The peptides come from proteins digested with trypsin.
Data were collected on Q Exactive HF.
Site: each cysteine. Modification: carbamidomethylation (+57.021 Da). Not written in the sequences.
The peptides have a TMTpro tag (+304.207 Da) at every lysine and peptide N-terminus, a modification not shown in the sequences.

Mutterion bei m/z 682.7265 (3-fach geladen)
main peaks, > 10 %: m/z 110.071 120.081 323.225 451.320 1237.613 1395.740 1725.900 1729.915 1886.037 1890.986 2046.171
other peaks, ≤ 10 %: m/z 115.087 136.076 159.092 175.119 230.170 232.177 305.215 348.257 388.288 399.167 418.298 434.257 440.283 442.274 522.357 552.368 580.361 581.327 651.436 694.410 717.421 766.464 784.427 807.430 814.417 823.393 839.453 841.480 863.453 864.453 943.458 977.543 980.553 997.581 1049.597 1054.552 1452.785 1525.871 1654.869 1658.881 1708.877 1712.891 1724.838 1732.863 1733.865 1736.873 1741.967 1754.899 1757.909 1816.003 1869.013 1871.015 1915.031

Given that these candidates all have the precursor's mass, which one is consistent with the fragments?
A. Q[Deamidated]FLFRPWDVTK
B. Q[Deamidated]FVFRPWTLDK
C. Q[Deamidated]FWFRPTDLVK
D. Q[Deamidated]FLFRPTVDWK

Final answer: A, Q[Deamidated]FLFRPWDVTK.

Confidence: 99%
Explained peaks:
m/z 2046.171: p+
m/z 451.320: y1+
m/z 1395.740: b8+
m/z 120.081: imm. F
m/z 305.215: tag ion
m/z 651.436: y3+
m/z 997.581: b5+
m/z 694.410: b3+
m/z 159.092: imm. W
m/z 1049.597: y6+
m/z 980.553: b5-NH3+
m/z 581.327: b2+
m/z 552.368: y2+
m/z 434.257: b1+
m/z 766.464: y4+
m/z 841.480: b4+